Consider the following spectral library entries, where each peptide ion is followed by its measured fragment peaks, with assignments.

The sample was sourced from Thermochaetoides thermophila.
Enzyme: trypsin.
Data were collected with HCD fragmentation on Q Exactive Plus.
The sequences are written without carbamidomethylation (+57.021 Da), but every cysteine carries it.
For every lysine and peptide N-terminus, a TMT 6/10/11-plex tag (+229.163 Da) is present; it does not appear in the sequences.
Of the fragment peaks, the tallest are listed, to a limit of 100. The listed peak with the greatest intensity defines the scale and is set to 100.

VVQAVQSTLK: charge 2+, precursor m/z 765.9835
110.071	14	?
115.086	4	?
120.080	8	?
136.075	9	?
173.149	5	?
173.463	12	?
173.473	6	?
175.119	19	?
176.159	6	?
186.152	4	?
198.075	4	?
226.118	4	?
229.166	4	?
230.170	100	tag ion
248.180	41	?
274.186	4	?
299.171	6	int VQA
301.243	33	a1
329.238	62	b1
343.253	5	?
345.197	5	?
376.275	57	y1
400.312	8	a2
428.306	41	b2
433.296	4	?
439.294	5	?
473.326	4	?
489.358	19	y2
528.372	5	a3
556.364	42	b3
567.302	7	?
590.407	19	y3
599.404	4	a4
625.377	4	?
627.402	41	b4
660.334	20	?
677.439	33	y4
679.311	4	?
688.846	32	?
696.414	11	?
698.475	7	a5
726.470	41	b5
737.370	7	?
737.872	9	?
740.396	4	?
743.887	89	?
743.969	13	?
750.434	4	?
756.874	36	?
756.981	17	precursor-H2O^2
757.475	31	precursor-NH3^2
758.463	4	?
788.475	11	y5-NH3
792.393	6	?
796.908	11	?
797.409	17	?
805.498	46	y5
810.907	19	?
811.404	23	?
854.527	26	b6
860.441	7	?
904.565	37	y6
909.524	4	?
939.457	4	?
941.559	17	b7
946.516	4	?
975.603	38	y7
996.555	6	?
1017.530	6	?
1024.598	9	b8-H2O
1031.520	4	?
1042.614	11	b8
1085.644	5	y8-H2O
1086.633	8	y8-NH3
1103.662	40	y8
1111.579	6	?
1134.634	6	?
1135.636	9	?
1137.677	9	b9-H2O
1142.572	4	?
1155.695	10	b9
1171.573	6	?
1173.704	6	?
1189.585	4	?
1202.728	55	y9
1240.643	4	?
1257.596	5	?
1301.797	15	?
1302.617	8	?
1329.639	7	?
1331.636	5	?
1338.718	4	?
1356.625	4	?
1356.803	5	?
1358.821	5	?
1372.839	18	?
1373.659	9	?
1373.833	62	?
1374.652	20	?
1376.667	7	?
Confidence: 99%

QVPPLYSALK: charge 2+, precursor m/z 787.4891
102.054	2	?
110.071	13	?
120.081	7	?
124.186	3	?
136.075	10	imm(Y)
157.096	4	?
159.091	4	?
173.149	3	?
173.467	20	?
175.118	4	?
183.148	2	int PL-CO
185.091	4	?
188.159	2	?
211.144	3	int PL
212.103	3	?
213.086	8	?
230.170	40	tag ion
243.107	2	?
248.180	18	?
269.123	2	?
270.108	4	?
330.233	9	a1
343.253	4	?
357.225	3	?
358.228	59	b1
359.211	3	?
365.237	2	?
376.275	39	y1
429.301	20	a2
456.293	3	?
457.296	70	b2
463.307	7	?
472.296	4	?
487.309	2	?
489.359	11	y2
490.316	2	?
505.316	17	?
510.817	3	y7^2
528.281	3	?
541.318	4	?
544.365	6	?
554.349	3	b3
559.341	31	y8^2
560.334	3	?
560.396	5	y3
576.390	4	?
604.387	4	?
611.370	8	?
627.405	2	?
629.330	3	int PPLYSA
644.415	3	?
647.429	14	y4
654.400	2	?
672.411	11	?
679.677	3	?
704.451	6	?
705.438	5	?
726.284	4	?
729.434	14	?
742.407	4	?
743.377	5	?
764.485	2	b5
776.388	3	?
776.718	3	?
778.977	3	precursor-NH3^2
779.475	3	precursor-NH3^2 M+1
810.491	10	y5
833.489	3	?
834.474	4	?
850.425	2	?
856.464	3	?
888.514	2	?
901.537	3	?
915.530	2	?
923.577	3	y6
927.548	4	b6
933.545	5	?
938.361	2	?
941.510	8	?
948.510	2	?
950.532	3	?
951.020	2	?
962.565	2	?
963.563	4	?
984.521	3	?
1020.628	17	y7
1055.544	3	?
1085.617	4	b8
1103.660	4	?
1116.674	4	?
1117.680	100	y8
1126.590	2	?
1183.720	3	?
1198.714	3	?
1216.747	12	y9
1240.689	2	?
1344.798	3	?
1416.836	7	?
1418.851	9	?
1419.854	12	?
Confidence: 99%

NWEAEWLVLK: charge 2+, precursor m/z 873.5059
110.071	15	?
120.081	12	?
136.075	22	?
143.118	6	?
159.091	66	imm(W)
169.096	6	?
173.149	7	?
173.466	36	?
175.119	13	?
176.159	6	?
183.149	5	?
186.153	7	?
187.086	6	?
188.159	5	?
215.102	7	?
217.082	5	?
217.135	5	?
226.118	15	?
230.170	100	tag ion
245.076	16	?
248.180	12	?
258.123	6	?
274.187	30	?
316.217	10	a1
343.253	9	?
344.144	6	?
344.212	51	b1
376.117	8	?
376.275	94	y1
386.148	6	?
391.232	6	?
447.311	22	?
456.337	6	?
463.306	11	?
473.327	9	?
476.283	8	?
486.260	12	?
489.359	66	y2
490.319	5	?
502.296	18	a2
514.319	8	?
530.290	19	b2
560.395	16	?
588.427	42	y3
627.378	14	?
629.342	20	?
631.342	12	a3
631.432	14	?
633.410	5	?
659.333	56	b3
669.379	10	?
669.878	11	?
686.366	40	?
701.511	35	y4
702.377	8	a4
703.395	5	?
704.446	5	?
723.890	6	?
726.451	22	?
730.371	26	b4
744.518	12	?
751.380	6	?
757.442	21	?
781.442	9	?
785.434	72	?
825.434	28	?
831.417	14	a5
852.479	9	?
859.413	90	b5
864.499	16	precursor-H2O^2
864.993	37	precursor-NH3^2
887.592	39	y5
896.475	14	?
931.474	6	?
944.514	5	?
971.513	13	?
976.455	8	?
1003.035	5	?
1009.556	6	?
1016.638	16	y6
1017.497	15	a6
1042.548	13	?
1045.491	55	b6
1087.670	30	y7
1090.548	5	?
1106.431	5	?
1130.578	6	a7
1158.576	54	b7
1173.130	7	?
1201.633	8	?
1216.716	14	y8
1231.652	5	?
1257.646	37	b8
1370.727	7	b9
1371.733	11	b9 M+1
1402.786	10	y9
1403.791	11	y9 M+1
1516.828	6	?
1588.869	16	?
1589.870	23	?
Confidence: 90%

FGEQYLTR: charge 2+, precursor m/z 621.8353
110.071	3	?
112.087	6	imm(R-NH3)
115.086	2	?
116.070	3	?
120.080	2	imm(F)
120.615	2	?
120.949	2	?
136.075	27	imm(Y)
144.076	4	?
155.457	2	?
157.108	2	y1-H2O
158.092	10	y1-NH3
173.149	3	?
173.462	5	?
173.472	5	?
175.119	54	y1
175.156	2	?
176.159	3	?
186.152	3	?
188.159	3	?
215.139	4	int LT
229.167	2	?
230.170	59	tag ion
248.180	10	?
259.139	19	y2-NH3
276.166	6	y2
315.130	3	int GEQ
318.122	4	?
343.253	4	?
346.182	4	?
349.243	9	a1
356.713	2	?
360.243	2	?
372.223	6	y3-NH3
376.275	10	?
377.238	13	b1
388.238	4	?
389.249	4	y3
398.140	3	?
427.714	2	?
434.260	5	b2
489.358	3	?
499.189	2	?
502.281	3	?
523.344	5	?
534.782	4	?
535.302	4	a3
552.313	6	y4
563.302	29	b3
570.384	3	?
576.323	3	?
580.327	5	?
588.873	3	?
589.374	15	?
590.818	3	?
598.833	2	?
599.822	16	?
604.323	4	?
612.831	15	precursor-H2O^2
615.366	8	?
632.360	5	?
641.420	3	?
662.362	2	y5-H2O
663.367	7	a4
680.372	22	y5
690.361	3	?
691.360	64	b4
701.350	2	?
718.397	2	?
735.424	2	?
767.427	2	?
795.426	8	?
809.408	5	y6
810.423	3	?
825.505	5	?
826.427	14	a5
837.400	2	b5-NH3
853.423	3	?
854.423	66	b5
866.435	35	y7
908.505	2	?
939.511	8	a6
967.507	33	b6
1012.576	2	?
1013.502	29	?
1024.535	5	?
1040.557	3	?
1041.546	2	?
1042.515	2	?
1044.522	2	?
1050.545	4	b7-H2O
1067.509	6	?
1068.541	16	?
1070.523	12	?
1083.616	3	?
1084.525	21	?
1085.535	85	?
1087.544	87	?
1088.547	100	?
1115.548	2	?
Confidence: 99%

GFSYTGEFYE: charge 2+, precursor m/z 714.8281
102.055	3	imm(E)
107.940	2	?
107.944	1	?
110.071	2	?
119.049	2	?
120.080	43	imm(F)
136.075	64	imm(Y)
136.081	1	?
148.060	7	y1
159.076	2	int TG
159.091	1	?
170.044	1	?
173.469	7	?
175.118	2	?
187.071	5	int GE
213.086	1	?
230.170	9	tag ion
231.112	1	?
248.180	7	?
276.086	2	?
277.117	1	int EF
283.143	13	int FY-CO
287.191	2	b1
288.118	3	int TGE
293.112	1	y2-H2O
294.096	1	?
311.122	22	y2
311.138	2	int FY
334.139	1	int GEF
363.173	1	?
365.237	1	?
376.274	7	?
384.199	8	?
393.203	1	?
406.264	2	a2
406.689	1	?
412.710	4	?
433.296	2	?
434.259	5	b2
454.705	2	?
463.710	11	?
477.230	2	?
490.318	2	?
491.301	1	?
493.295	1	a3
503.282	2	b3-H2O
506.253	2	?
506.757	2	?
507.273	1	?
520.252	11	?
521.291	11	b3
546.380	1	?
547.339	8	?
562.339	2	?
569.786	6	?
596.823	1	?
626.329	2	?
630.388	1	?
646.408	4	?
654.341	1	?
656.359	7	a4
665.913	1	?
666.343	2	b4-H2O
675.425	2	?
684.354	19	b4
741.369	2	?
746.407	2	?
757.406	3	a5
759.494	2	?
767.392	2	b5-H2O
785.401	17	b5
798.397	1	?
814.427	1	a6
824.413	3	b6-H2O
841.427	1	?
842.423	27	b6
858.446	1	?
890.539	2	?
909.470	4	?
926.410	2	?
927.429	1	?
942.469	2	?
943.470	27	a7
953.455	2	b7-H2O
970.465	5	?
971.465	100	b7
992.500	1	?
993.497	2	?
1039.501	1	?
1072.529	1	?
1090.538	16	a8
1100.520	1	b8-H2O
1118.533	23	b8
1138.570	1	?
Confidence: 99%

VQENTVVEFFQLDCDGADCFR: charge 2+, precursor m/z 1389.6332
149.497	5	?
149.515	8	?
149.521	9	?
149.527	9	?
149.533	11	?
149.539	20	?
149.546	35	?
149.552	55	?
149.560	63	?
149.566	36	?
149.573	21	?
149.579	12	?
149.585	10	?
149.591	8	?
149.597	8	?
149.604	8	?
149.610	6	?
149.616	5	?
149.622	5	?
149.628	5	?
149.634	6	?
149.775	5	?
153.170	5	?
173.463	16	?
173.472	18	?
175.118	25	y1
175.425	5	?
230.169	65	tag ion
248.180	6	?
249.301	5	?
276.132	6	int FQ
301.243	19	a1
305.160	7	y2-NH3
329.237	47	b1
350.730	5	?
391.211	5	?
397.721	5	?
397.883	8	?
452.289	5	?
457.297	29	b2
457.675	5	?
482.217	62	y3
534.463	5	?
554.256	5	?
554.305	6	?
558.343	12	a3
586.336	28	b3
597.246	7	y4
679.916	5	?
692.524	5	?
700.316	7	?
700.379	27	b4
725.302	100	y6
733.702	5	?
757.399	6	?
773.435	18	a5
779.301	5	?
783.415	7	b5-H2O
801.428	44	b5
856.475	6	?
859.532	5	?
871.159	5	?
872.504	8	a6
876.508	5	?
882.487	10	b6-H2O
885.290	5	?
900.029	6	?
900.500	41	b6
999.567	26	b7
1000.357	44	y8
1115.380	7	y9
1128.605	24	b8
1228.466	5	y10
1229.458	6	?
1275.671	11	b9
1276.677	15	b9 M+1
1339.503	6	y11-NH3
1357.533	7	?
1381.133	11	precursor-NH3^2
1381.630	25	precursor-NH3^2 M+1
1381.809	6	?
1395.750	5	?
1400.630	5	?
1423.735	10	?
1450.553	5	?
1504.596	5	?
1551.803	9	?
1584.487	5	?
1587.466	5	?
1608.863	5	?
1635.964	5	?
1651.653	8	?
1784.351	5	?
1848.499	5	?
1862.251	6	?
1878.840	6	?
1880.783	8	?
1928.637	7	?
1930.831	9	?
1931.150	5	?
Confidence: 99%